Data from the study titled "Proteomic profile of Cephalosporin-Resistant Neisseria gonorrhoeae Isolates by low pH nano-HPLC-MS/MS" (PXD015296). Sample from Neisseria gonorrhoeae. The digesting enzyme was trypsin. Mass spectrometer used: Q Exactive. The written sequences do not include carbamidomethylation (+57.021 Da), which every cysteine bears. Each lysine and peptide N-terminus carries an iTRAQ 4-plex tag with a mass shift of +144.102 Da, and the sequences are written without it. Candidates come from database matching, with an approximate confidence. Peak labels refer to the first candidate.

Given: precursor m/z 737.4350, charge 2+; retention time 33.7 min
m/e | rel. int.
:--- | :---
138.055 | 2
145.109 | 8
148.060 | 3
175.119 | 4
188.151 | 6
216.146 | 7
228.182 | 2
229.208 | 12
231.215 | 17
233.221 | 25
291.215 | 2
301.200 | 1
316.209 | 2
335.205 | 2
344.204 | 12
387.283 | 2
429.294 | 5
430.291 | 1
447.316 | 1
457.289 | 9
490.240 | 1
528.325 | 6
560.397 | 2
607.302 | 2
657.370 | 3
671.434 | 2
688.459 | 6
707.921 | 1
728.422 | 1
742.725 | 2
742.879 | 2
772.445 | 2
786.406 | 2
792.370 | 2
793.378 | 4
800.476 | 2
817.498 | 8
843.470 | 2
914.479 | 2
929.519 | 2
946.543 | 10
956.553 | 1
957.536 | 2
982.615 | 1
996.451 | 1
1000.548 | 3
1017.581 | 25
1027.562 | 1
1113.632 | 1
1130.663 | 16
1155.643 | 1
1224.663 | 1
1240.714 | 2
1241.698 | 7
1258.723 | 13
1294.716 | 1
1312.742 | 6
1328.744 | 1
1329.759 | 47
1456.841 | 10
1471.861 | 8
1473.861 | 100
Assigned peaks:
175.119: y1 +R
447.316: y2 +K
560.397: y3 +L
688.459: y4 +Q
817.498: y5 +E
946.543: y6 +E
1017.581: y7 +A
1130.663: y8 +L
1258.723: y9 +Q
216.146: b1 +A
344.204: b2 +Q
457.289: b3 +L
528.325: b4 +A
657.370: b5 +E
786.406: b6 +E
1027.562: b8 +QL
430.291: y2-17
671.434: y4-17
800.476: y5-17
929.519: y6-17
1000.548: y7-17
1113.632: y8-17
1240.714: y9-18
1241.698: y9-17
188.151: a1
316.209: a2
429.294: a3
1473.861: precursor
145.109: intact tag
Possible identities:
#1 AQLAEEQLKR	confident
PTMs: only the fixed ones; Formula: C58[13C]6H112N18[15N]2O19; Matched intensity: 61%; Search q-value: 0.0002; Protein match: Pilus assembly protein PilV (NGO_0453, Q5F9E5); Stretches of unproven order: none